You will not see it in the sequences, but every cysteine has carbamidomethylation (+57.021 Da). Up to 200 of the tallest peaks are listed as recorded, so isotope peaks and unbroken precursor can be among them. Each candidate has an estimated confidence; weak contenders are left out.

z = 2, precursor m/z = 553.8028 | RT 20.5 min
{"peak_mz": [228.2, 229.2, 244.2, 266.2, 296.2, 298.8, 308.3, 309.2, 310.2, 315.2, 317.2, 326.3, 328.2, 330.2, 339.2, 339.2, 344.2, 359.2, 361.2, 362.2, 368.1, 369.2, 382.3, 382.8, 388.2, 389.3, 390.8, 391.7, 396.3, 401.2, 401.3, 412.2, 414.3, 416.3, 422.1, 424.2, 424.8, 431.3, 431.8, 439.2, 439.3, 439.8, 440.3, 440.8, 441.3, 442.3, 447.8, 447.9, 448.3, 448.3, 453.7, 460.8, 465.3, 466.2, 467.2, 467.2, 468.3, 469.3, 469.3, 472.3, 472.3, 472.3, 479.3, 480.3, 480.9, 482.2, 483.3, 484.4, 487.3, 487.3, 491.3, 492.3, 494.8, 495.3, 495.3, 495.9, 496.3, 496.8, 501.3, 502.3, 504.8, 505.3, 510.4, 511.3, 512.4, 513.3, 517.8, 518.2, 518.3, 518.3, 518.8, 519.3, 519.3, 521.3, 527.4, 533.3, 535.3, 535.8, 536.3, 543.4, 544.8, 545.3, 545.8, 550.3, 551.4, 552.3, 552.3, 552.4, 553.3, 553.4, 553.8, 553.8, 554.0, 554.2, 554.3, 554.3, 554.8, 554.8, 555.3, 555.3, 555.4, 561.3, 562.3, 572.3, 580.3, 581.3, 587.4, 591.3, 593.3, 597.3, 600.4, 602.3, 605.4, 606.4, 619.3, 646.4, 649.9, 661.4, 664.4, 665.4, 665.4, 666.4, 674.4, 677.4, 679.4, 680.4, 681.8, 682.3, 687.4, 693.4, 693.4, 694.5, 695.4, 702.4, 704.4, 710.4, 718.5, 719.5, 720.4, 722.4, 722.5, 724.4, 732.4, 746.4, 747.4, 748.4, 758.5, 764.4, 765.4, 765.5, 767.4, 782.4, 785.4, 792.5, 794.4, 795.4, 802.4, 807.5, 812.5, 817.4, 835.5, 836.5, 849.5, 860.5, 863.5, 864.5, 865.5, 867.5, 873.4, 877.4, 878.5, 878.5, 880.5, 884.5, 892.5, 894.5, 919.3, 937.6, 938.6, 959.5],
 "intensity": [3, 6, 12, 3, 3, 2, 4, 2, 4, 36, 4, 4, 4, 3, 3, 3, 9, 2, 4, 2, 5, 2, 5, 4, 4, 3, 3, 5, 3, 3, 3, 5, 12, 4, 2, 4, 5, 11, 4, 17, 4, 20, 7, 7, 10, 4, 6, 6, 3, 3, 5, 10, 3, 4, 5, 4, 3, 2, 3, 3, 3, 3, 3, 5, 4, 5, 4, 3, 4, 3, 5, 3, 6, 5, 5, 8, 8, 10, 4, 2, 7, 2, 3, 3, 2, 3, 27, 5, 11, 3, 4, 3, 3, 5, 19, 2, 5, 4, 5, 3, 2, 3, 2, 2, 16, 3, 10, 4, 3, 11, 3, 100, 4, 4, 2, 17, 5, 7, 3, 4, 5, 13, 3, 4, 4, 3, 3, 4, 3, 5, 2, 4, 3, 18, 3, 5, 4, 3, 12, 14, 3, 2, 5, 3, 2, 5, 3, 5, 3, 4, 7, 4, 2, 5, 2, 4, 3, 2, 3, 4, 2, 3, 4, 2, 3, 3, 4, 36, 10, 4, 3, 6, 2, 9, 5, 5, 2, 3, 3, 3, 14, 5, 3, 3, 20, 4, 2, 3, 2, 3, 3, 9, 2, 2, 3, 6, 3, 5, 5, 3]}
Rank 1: DLDVILVAPK, carrying an aluminium ion in place of three protons (+23.958 Da) at an undetermined site, probability 90%
Species: Saccharomyces cerevisiae
Measured neutral mass: 1105.591 Da
Fragment annotation:
mz,ion
229.2,b2
244.2,y2
315.2,y3
368.1,b3
396.3,y4-H2O
414.3,y4
439.2,a4
439.8,y8^2+
467.2,b4
527.4,y5
580.3,b5
693.4,b6
694.5,b6 iso1
792.5,b7
863.5,b8
864.5,b8 iso1
878.5,y8

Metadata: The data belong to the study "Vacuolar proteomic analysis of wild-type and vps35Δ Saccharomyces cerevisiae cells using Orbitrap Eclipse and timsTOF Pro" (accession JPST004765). The origin of the sample is Saccharomyces cerevisiae. The sample: strain: BY4741; material: isolated vacuoles; genotype: vps35 deletion; time: stationary phase. The digesting enzyme was trypsin. Fragments were measured at unit resolution, so match them within 0.5 m/z.